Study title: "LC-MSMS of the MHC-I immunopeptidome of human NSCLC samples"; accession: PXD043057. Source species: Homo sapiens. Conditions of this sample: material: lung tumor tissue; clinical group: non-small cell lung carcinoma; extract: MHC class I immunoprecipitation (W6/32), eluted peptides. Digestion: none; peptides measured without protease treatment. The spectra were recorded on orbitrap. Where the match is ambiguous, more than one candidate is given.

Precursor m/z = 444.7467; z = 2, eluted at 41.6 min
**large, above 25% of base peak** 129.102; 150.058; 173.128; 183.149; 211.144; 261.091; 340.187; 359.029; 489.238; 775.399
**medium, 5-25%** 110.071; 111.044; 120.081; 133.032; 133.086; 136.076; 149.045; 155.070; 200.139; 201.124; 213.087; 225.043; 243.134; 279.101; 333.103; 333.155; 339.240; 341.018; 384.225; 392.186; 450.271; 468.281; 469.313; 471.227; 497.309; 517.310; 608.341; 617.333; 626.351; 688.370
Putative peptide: ISAKPLEM - 99%
Elemental formula: C39H69N9O12S
Error: +0.2 ppm
Cleavages seen: 7 of 7
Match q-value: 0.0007
Protein's organism: Homo sapiens
Measured neutral mass: 887.479 Da
Stretches of unproven order: none
Identified fragments: {"y1": 150.058, "a2": 173.128, "b2": 201.124, "y2-H2O": 261.091, "y2": 279.101, "int(KPL)": 339.240, "int(PLE)": 340.187, "int(SAKP)": 384.225, "y3": 392.186, "int(KPLE)": 468.281, "a5": 469.313, "y4-H2O": 471.227, "y4": 489.238, "b5": 497.309, "y5": 617.333, "y6": 688.370, "y7": 775.399}